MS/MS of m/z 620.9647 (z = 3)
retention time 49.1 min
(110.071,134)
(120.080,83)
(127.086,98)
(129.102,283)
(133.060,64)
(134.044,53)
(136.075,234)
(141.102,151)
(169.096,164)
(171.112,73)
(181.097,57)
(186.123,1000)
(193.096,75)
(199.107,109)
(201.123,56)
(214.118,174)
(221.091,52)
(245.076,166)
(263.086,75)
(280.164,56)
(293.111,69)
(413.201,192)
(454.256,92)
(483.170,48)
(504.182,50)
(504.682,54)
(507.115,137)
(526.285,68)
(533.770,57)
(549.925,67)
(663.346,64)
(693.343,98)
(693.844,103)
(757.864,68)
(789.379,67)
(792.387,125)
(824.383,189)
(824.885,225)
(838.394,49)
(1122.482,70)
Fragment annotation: 134.044 -> y1+ +D; 263.086 -> y2+ +E; 483.170 -> y4+ +GY; 838.394 -> y7+ +KQV; 1122.482 -> y9+ +HM[Oxidation]; 824.383 -> y14++; 549.925 -> y14+++; 214.118 -> b2+ +NV; 245.076 -> y2-H2O+; 792.387 -> y14-CH4SO++; 186.123 -> a2+; 171.112 -> int. PT-CO; 181.097 -> int. PT-H2O; 193.096 -> int. GY-CO; 199.107 -> int. PT; 201.123 -> int. TV; 221.091 -> int. GY; 293.111 -> int. YE; 413.201 -> int. PTVD; 526.285 -> int. PTVDI; 663.346 -> int. PTVDIH; 110.071 -> Imm-H; 136.075 -> Imm-Y; 824.885 -> y14++ isotope
Peptide: NVPTVDIHM[Oxidation]KQVGYED
Match confidence: fairly confident
Chemical formula: C80H125N21O28S | Theoretical neutral mass: 1859.8724 Da | Explained intensity: 68% | Bonds covered: 6 of 15 | Source protein: Multifunctional procollagen lysine hydroxylase and glycosyltransferase LH3 (PLOD3, O60568) | Residues: 606-621 | Organism: Homo sapiens | Measured neutral mass: 1859.872 Da

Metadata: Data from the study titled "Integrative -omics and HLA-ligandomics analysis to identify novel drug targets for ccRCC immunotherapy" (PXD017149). The sample was prepared from Homo sapiens. Sample details: material: tumor tissue; clinical group: clear cell renal cell carcinoma; extract: HLA class II peptides (Tü39 and L243 immunoprecipitation). The samples were not digested with a protease. Fragment spectra were generated by HCD and measured on LTQ Orbitrap.